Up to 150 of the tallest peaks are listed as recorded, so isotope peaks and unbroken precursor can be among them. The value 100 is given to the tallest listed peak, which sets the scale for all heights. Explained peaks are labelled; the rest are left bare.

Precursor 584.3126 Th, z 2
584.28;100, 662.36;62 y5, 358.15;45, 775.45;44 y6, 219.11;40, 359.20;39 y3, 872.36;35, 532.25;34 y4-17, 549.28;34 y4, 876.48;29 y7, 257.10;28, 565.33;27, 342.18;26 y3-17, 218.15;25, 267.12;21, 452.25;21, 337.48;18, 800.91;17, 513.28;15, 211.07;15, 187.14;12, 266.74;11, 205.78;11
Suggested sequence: GSFTLLW(kyn)PSR, 90%
Molecular formula: C54H82N14O15 | Monoisotopic mass: 1166.6084 Da | Precursor mass error: +1.9 ppm | Matched intensity: 38% | Bond coverage: 5 of 9 | Protein: Unconventional myosin-Ig (MYO1G, B0I1T2) | Position in protein: 1009-1018 | Precursor neutral mass: 1166.611 Da | Order not shown by the fragments: G1-F3, P8-R10

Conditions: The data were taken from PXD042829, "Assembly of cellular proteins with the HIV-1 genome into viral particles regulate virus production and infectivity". The sample analysed here came from Homo sapiens. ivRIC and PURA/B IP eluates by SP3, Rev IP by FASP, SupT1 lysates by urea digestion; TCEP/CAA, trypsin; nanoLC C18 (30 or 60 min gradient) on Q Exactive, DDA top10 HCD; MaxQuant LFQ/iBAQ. Experimental condition: strain: Jurkat Flp-In T-REx; material: GFP-trap immunoprecipitate from cell lysate. Cleavage enzyme: trypsin. Mass spectrometer used: Q Exactive. These are deconvoluted peaks, so an ion of higher charge, the precursor included, can appear at its 1+ m/z.